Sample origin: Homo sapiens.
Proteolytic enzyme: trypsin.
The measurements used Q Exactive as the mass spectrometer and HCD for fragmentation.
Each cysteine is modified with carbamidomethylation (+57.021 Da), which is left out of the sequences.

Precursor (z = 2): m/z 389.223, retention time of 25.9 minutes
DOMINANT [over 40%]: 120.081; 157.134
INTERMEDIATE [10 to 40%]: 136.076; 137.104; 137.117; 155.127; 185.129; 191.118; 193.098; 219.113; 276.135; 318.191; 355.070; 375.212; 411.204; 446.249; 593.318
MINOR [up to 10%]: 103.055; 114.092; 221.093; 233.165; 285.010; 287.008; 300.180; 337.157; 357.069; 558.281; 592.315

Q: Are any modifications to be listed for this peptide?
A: Yes, it carries a heavy SILAC label on K7.

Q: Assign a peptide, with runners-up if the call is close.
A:
* AIFAGYK[+8.0142]	99%

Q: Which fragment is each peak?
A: y1 (155.127), y2 (318.191), y3 (375.212), y4 (446.249), y5 (593.318), b2 (185.129), y1-H2O (137.117), y2-H2O (300.180), a2 (157.134), internal-FA-CO (191.118), internal-GY-CO (193.098), internal-FA (219.113), internal-GY (221.093), internal-FAG (276.135), imm. F (120.081), imm. Y (136.076)